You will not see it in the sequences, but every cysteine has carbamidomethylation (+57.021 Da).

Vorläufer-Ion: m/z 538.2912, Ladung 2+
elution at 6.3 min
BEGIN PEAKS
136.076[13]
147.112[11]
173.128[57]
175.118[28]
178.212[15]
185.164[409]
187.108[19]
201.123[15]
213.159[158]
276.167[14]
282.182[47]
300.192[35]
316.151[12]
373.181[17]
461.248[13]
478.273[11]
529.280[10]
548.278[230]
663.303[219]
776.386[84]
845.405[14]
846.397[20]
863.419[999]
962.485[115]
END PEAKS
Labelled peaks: 175.12 (y(1)); 276.17 (y(2)); 461.25 (y(4)); 548.28 (y(5)); 663.30 (y(6)); 776.39 (y(7)); 863.42 (y(8)); 962.49 (y(9)); 213.16 (b(2)); 300.19 (b(3)); 373.18 (y(3)-17); 845.41 (y(8)-18); 846.40 (y(8)-17); 282.18 (b(3)-18); 185.16 (a(2)); 529.28 (precursor-18^2); 173.13 (internal SL-28); 187.11 (internal VS); 201.12 (internal SL); 316.15 (internal SLD)
What it could be:
* IVSLDSANTR (0.99)
Calculated mass: 1074.5669 Da | Mass error: +0.8 ppm | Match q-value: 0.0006

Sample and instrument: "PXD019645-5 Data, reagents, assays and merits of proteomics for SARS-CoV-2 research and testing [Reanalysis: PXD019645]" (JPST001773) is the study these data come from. The peptides come from proteins digested with trypsin. Tandem mass spectra were obtained on Orbitrap Fusion Lumos.